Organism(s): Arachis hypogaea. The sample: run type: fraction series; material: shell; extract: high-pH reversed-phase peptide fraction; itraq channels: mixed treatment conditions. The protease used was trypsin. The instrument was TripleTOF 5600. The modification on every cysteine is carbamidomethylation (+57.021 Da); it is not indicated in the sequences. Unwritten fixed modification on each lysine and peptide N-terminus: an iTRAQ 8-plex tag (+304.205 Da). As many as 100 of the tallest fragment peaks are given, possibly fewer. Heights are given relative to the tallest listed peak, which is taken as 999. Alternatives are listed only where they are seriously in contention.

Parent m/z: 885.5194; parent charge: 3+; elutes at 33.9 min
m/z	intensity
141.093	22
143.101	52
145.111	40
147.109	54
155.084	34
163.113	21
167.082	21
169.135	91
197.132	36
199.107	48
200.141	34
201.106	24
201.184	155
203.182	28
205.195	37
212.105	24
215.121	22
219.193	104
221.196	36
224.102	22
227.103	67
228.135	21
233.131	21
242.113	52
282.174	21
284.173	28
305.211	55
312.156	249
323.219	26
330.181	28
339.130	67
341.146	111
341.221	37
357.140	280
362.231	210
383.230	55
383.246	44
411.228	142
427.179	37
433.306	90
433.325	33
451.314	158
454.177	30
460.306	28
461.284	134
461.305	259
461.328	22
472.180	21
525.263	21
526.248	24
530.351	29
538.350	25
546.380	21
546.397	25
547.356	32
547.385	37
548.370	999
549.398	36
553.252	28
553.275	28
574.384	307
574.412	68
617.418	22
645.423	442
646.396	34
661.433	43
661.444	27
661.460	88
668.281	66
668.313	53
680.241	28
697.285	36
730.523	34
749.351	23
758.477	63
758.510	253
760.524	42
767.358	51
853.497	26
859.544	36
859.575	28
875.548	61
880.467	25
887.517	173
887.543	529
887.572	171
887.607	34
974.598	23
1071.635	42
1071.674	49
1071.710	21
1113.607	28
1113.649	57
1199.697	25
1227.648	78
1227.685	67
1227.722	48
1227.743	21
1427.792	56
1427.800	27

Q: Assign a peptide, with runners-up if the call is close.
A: GVLALEPENPGSDPVDVIPK
Assignment confidence: secure
Close rivals: none found

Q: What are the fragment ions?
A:
y1	451.314
y2	548.370
y3	661.460
y4	760.524
y5	875.548
y7	1071.674
y11	1427.800
b1	362.231
b2	461.305
b3	574.384
b4	645.423
b5	758.510
b6	887.543
b8	1113.649
b9	1227.685
a2	433.306
a3	546.397
a9	1199.697
int(EP-CO)	199.107
int(PGS-H2O)	224.102
int(EP)	227.103
int(PGS)	242.113
int(DPV)	312.156
int(PEN)	341.146
int(PGSD)	357.140
int(DPVD)	427.179
cleaved tag	305.211